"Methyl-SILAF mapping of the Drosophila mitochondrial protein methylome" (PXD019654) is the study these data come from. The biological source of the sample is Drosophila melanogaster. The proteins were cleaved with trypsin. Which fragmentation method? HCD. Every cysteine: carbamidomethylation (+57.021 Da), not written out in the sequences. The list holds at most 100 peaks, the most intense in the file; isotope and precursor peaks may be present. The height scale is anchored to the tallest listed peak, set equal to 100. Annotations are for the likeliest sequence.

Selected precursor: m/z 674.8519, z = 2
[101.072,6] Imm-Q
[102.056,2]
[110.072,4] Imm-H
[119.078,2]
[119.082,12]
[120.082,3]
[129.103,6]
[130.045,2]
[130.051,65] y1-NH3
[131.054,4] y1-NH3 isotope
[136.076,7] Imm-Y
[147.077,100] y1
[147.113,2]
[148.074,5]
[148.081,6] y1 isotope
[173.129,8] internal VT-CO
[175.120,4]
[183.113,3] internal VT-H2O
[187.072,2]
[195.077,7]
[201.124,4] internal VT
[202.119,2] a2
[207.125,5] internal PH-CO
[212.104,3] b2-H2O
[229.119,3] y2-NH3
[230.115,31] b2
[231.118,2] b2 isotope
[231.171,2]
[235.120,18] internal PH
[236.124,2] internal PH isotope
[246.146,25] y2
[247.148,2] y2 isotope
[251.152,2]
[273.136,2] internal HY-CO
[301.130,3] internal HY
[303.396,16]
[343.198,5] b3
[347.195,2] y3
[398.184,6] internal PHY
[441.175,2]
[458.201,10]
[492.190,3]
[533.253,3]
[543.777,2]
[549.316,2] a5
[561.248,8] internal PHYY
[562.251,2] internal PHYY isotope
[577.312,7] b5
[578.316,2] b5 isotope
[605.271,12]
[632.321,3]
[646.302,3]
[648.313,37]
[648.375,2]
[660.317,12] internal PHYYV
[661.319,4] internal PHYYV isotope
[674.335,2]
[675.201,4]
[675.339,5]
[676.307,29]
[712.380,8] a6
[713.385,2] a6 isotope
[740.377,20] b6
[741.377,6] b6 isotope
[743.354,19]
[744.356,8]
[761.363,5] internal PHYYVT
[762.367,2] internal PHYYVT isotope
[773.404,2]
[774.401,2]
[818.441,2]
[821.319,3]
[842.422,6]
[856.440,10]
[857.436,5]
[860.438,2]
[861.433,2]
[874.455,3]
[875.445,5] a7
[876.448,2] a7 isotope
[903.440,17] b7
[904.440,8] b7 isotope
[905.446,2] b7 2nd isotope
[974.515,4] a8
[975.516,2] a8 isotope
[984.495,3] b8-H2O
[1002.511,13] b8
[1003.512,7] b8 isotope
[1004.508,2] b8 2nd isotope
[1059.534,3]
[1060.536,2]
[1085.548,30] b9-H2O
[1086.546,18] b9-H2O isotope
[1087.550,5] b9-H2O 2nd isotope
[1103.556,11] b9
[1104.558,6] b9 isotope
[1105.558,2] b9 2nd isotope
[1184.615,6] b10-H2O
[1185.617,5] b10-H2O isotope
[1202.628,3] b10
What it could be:
- TQLPHYYVTVQ [99%]
Modifications: none; Theoretical neutral mass: 1347.6823 Da; Bonds covered: 8 of 10; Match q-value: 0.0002; Measured neutral mass: 1347.689 Da; Cleavage: one end was not made by the enzyme